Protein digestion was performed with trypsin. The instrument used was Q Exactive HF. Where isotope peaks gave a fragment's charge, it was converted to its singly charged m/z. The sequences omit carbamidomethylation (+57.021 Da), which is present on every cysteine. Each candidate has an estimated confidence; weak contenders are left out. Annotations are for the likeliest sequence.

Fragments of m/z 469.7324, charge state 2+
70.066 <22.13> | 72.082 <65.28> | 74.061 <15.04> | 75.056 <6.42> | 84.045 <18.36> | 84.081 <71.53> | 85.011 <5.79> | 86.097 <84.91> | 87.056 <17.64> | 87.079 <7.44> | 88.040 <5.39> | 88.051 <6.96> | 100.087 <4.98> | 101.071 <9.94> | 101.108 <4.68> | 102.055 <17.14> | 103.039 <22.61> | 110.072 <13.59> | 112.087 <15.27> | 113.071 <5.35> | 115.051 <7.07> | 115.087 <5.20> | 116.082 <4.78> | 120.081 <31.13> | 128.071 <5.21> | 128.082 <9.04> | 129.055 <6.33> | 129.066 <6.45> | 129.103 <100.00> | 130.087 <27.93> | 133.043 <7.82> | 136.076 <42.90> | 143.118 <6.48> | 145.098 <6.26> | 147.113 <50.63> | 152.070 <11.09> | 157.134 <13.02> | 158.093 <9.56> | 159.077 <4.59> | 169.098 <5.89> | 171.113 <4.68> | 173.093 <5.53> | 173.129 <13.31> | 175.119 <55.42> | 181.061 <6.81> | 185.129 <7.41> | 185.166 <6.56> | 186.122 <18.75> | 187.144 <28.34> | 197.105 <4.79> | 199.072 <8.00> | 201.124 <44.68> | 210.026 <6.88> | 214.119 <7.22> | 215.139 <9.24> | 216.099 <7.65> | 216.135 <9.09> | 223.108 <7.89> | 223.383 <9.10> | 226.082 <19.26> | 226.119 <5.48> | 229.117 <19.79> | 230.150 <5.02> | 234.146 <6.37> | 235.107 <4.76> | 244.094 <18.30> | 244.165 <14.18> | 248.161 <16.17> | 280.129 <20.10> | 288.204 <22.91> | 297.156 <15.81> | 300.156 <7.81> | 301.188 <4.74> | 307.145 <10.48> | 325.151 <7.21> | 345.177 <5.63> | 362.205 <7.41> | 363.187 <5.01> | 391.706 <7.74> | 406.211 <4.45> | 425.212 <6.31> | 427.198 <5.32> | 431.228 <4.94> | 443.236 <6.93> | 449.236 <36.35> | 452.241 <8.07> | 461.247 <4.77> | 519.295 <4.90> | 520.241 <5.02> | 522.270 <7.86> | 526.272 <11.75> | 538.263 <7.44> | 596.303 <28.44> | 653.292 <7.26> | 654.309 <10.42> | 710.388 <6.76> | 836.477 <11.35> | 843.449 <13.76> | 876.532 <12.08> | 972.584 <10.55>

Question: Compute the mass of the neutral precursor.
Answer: The value is 937.450 Da, the product of (m/z − 1.00728) and 2.

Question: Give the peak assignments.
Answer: {"72.082": "imm. V", "74.061": "imm. T", "84.045": "imm. E-H2O", "84.081": "imm. K-NH3", "87.056": "imm. N", "101.108": "imm. K", "102.055": "a1", "120.081": "imm. F", "129.103": "y1-H2O", "130.087": "y1-NH3", "147.113": "y1", "216.099": "a2", "226.082": "b2-H2O", "230.150": "y2-H2O", "244.094": "b2", "248.161": "y2", "325.151": "b3-H2O", "345.177": "y3-NH3", "362.205": "y3", "431.228": "y4-H2O", "449.236": "y4", "596.303": "y5"}

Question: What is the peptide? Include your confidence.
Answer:
* ENVFSNTK	99%

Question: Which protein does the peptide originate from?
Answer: Rho-GTPase-activating protein LRG1 (LRG1, P35688, Saccharomyces cerevisiae), residues 601 to 608.

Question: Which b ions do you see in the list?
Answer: b2.

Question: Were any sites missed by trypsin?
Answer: Zero.